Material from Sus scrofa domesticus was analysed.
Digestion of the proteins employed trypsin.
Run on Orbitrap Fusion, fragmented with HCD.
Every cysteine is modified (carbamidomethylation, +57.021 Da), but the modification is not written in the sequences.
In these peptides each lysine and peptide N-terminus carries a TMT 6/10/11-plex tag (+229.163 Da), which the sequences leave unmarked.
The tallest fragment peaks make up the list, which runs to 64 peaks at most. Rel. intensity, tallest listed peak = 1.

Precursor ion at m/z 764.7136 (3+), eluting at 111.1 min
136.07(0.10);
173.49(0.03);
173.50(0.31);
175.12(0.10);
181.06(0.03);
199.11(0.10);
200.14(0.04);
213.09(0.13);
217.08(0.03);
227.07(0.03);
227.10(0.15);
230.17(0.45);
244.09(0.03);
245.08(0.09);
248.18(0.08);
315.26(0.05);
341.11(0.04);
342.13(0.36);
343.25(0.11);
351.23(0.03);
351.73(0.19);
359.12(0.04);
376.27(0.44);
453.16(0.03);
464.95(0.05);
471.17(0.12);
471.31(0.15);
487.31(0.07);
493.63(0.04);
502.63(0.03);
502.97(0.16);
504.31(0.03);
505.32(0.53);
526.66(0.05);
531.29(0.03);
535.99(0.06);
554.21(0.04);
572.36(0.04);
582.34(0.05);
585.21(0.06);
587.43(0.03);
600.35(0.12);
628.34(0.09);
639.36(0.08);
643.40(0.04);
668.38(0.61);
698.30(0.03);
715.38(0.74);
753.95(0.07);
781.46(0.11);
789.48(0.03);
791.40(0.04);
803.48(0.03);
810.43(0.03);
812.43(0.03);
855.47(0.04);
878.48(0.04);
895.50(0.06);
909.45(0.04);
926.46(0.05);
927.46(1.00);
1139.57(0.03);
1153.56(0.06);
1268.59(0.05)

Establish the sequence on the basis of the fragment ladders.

For precursor m/z 764.7136 and charge 3+: neutral mass 2291.119 Da.

With water plus a proton (19.018) as the starting point, the y ladder from the C-terminus reads:
y1 376.27: +357.25 = K(+229.16)
y2 505.32: +129.05 = E
y3 668.38: +163.06 = Y
y4 781.46: +113.08 = L/I
y5 895.50: +114.04 = N
y7 1139.57: +244.07 = perhaps D + E, or M(+15.99) + P (order unknown)
Spacing between the final y ion and MH+: 1152.56 = a gap, left open

The b series is read from the N-terminus and starts from a proton (1.007):
b1 343.25: +342.24 = L/I with the terminal +229.16
b2 471.31: +128.06 = Q
b3 600.35: +129.04 = E
b4 715.38: +115.03 = D
b5 812.43: +97.05 = P
b6 927.46: +115.03 = D
b8 1153.56: +226.10 = perhaps E + P (order unknown)
b9 1268.59: +115.03 = D

Between the cleavages of b 1268.59 and y 895.50, by the precursor mass: 129.04 = E

Partial sequence: LQEDPD[gap 226.10]DENLYEK. L is written for L/I.

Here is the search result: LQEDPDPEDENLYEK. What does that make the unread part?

226.10 = PE (calculated 226.095)
Peptide mass: 2291.121 Da (calculated).

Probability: 99%
Identified fragments: 136.07 is imm(Y); 199.11 is int PE-CO; 213.09 is int DP; 217.08 is int ED-CO; 227.07 is int ED-H2O; 227.10 is int PE; 230.17 is intact tag; 244.09 is int EN; 245.08 is int ED; 315.26 is a1; 341.11 is int DEN-H2O; 342.13 is int EDP; 343.25 is b1; 359.12 is int DEN; 376.27 is y1; 471.17 is int PEDE; 471.31 is b2; 487.31 is y2-H2O; 505.32 is y2; 554.21 is int PDPED; 572.36 is a3; 582.34 is b3-H2O; 585.21 is int PEDEN; 600.35 is b3; 668.38 is y3; 698.30 is int PEDENL; 715.38 is b4; 781.46 is y4; 812.43 is b5; 878.48 is y5-NH3; 895.50 is y5; 909.45 is b6-H2O; 927.46 is b6; 1139.57 is y7; 1153.56 is b8; 1268.59 is b9